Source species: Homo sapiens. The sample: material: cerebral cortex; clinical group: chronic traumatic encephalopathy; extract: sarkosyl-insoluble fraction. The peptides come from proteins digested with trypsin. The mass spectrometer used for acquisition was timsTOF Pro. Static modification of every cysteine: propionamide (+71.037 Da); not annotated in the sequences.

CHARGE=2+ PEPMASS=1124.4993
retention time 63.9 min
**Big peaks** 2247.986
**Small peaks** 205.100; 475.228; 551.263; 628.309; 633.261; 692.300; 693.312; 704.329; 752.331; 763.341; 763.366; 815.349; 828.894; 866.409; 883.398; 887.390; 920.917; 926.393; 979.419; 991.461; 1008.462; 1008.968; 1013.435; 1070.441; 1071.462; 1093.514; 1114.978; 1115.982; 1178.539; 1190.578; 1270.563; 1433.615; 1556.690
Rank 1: TMIEPDQYSLGSYAPM[Oxidation]SEGR
Confidence in the match: probable, 90%
Chemical formula: C95H146N24O35S2 | Theoretical neutral mass: 2246.9824 Da | Error: +0.7 ppm | Share of listed intensity explained: 84% | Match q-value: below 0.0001 | Species: Homo sapiens | Observed mass: 2246.984 Da | Order taken from the database: T1-M2, I3-E4, P5-Q7, S9-L10, P15-R20
Labelled peaks:
ion	m/z
precursor	2247.986
precursor-NH3^2+	1115.982
y16^2+	887.390
b4	475.228
y7	763.341
y6	692.300
y10	1070.441
y18^2+ M+1	1008.968
b14	1556.690
y8	926.393
y12	1270.563
b10	1178.539
y13	1433.615
b7	815.349
y18^2+	1008.462
y9	1013.435
a2	205.100